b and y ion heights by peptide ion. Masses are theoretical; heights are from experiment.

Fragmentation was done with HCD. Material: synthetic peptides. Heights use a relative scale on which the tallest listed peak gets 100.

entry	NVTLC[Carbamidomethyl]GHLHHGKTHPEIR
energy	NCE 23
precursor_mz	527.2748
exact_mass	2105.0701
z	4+
| MZ | Relative % | assignment |
| ----- | ----- | ----- |
| 214.119 | 10.5 | b2 |
| 257.653 | 1.7 | y4++ |
| 288.203 | 1.1 | y2 |
| 315.166 | 1.4 | b3 |
| 358.865 | 0.4 | y9+++ |
| 469.264 | 1.2 | y8++ |
| 487.932 | 0.4 | y12+++ |
| 506.939 | 1.1 | y13+++ |
| 514.298 | 0.5 | y4 |
| 537.794 | 0.7 | y9++ |
| 560.283 | 7.6 | y14+++ |
| 597.978 | 11.8 | y15+++ |
| 631.660 | 100.0 | y16+++ |
| 664.683 | 2.2 | y17+++ |
| 759.905 | 0.4 | y13++ |
| 839.921 | 2.0 | y14++ |

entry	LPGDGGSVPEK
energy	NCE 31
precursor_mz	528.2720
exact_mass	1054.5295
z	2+
| MZ | Relative % | assignment |
| ----- | ----- | ----- |
| 147.113 | 4.3 | y1 |
| 211.144 | 4.2 | b2 |
| 268.166 | 0.8 | b3 |
| 276.155 | 1.2 | y2 |
| 337.179 | 0.4 | y7++ |
| 373.208 | 20.4 | y3 |
| 383.193 | 1.9 | b4 |
| 471.730 | 100.0 | y10++ |
| 497.235 | 0.2 | b6 |
| 559.309 | 0.2 | y5 |
| 584.267 | 0.4 | b7 |
| 616.330 | 1.6 | y6 |
| 673.352 | 6.1 | y7 |
| 683.336 | 3.7 | b8 |
| 788.378 | 5.0 | y8 |
| 845.400 | 22.8 | y9 |
| 909.431 | 0.9 | b10 |
| 942.453 | 9.7 | y10 |

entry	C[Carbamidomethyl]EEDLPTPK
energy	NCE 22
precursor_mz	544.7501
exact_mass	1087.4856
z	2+
| MZ | Relative % | assignment |
| ----- | ----- | ----- |
| 147.113 | 7.7 | y1 |
| 244.166 | 42.7 | y2 |
| 290.081 | 58.8 | b2 |
| 345.213 | 8.5 | y3 |
| 419.123 | 19.7 | b3 |
| 442.266 | 45.5 | y4 |
| 534.150 | 21.7 | b4 |
| 555.350 | 25.5 | y5 |
| 647.234 | 25.6 | b5 |
| 670.377 | 34.0 | y6 |
| 799.420 | 100.0 | y7 |
| 845.335 | 10.6 | b7 |
| 928.462 | 13.2 | y8 |
| 942.387 | 1.4 | b8 |

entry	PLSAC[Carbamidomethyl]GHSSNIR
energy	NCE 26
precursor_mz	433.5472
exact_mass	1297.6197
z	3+
| MZ | Relative % | assignment |
| ----- | ----- | ----- |
| 175.119 | 3.2 | y1 |
| 211.144 | 12.2 | b2 |
| 298.176 | 1.3 | b3 |
| 357.188 | 3.4 | y6++ |
| 362.166 | 4.5 | b7++ |
| 385.699 | 1.7 | y7++ |
| 405.682 | 1.3 | b8++ |
| 465.714 | 12.3 | y8++ |
| 489.278 | 4.2 | y4 |
| 501.233 | 10.5 | y9++ |
| 544.749 | 100.0 | y10++ |
| 576.310 | 14.7 | y5 |
| 601.291 | 52.6 | y11++ |
| 713.369 | 2.5 | y6 |
| 770.390 | 5.5 | y7 |
| 930.421 | 2.0 | y8 |

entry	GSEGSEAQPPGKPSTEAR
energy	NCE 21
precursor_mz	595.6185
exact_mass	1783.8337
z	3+
| MZ | Relative % | assignment |
| ----- | ----- | ----- |
| 145.061 | 11.6 | b2 |
| 246.156 | 2.1 | y2 |
| 274.103 | 9.8 | b3 |
| 330.669 | 4.6 | y6++ |
| 331.125 | 6.3 | b4 |
| 418.157 | 5.0 | b5 |
| 471.754 | 3.0 | y9++ |
| 520.280 | 64.2 | y10++ |
| 547.199 | 5.2 | b6 |
| 563.262 | 4.2 | b12++ |
| 584.309 | 15.3 | y11++ |
| 618.237 | 4.0 | b7 |
| 619.828 | 35.8 | y12++ |
| 660.331 | 16.7 | y6 |
| 684.349 | 40.0 | y13++ |
| 727.865 | 39.2 | y14++ |
| 746.295 | 11.2 | b8 |
| 756.376 | 100.0 | y15++ |
| 820.897 | 17.1 | y16++ |
| 1039.553 | 2.8 | y10 |

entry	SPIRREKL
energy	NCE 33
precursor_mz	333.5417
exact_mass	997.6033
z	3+
| MZ | Relative % | assignment |
| ----- | ----- | ----- |
| 132.102 | 10.4 | y1 |
| 185.092 | 3.6 | b2 |
| 260.197 | 3.1 | y2 |
| 305.693 | 4.6 | b5++ |
| 351.224 | 22.7 | y5++ |
| 370.214 | 8.7 | b6++ |
| 407.767 | 35.2 | y6++ |
| 434.262 | 13.9 | b7++ |
| 456.293 | 100.0 | y7++ |
| 545.341 | 4.1 | y4 |
| 610.378 | 1.7 | b5 |
| 701.442 | 1.1 | y5 |
| 814.526 | 0.7 | y6 |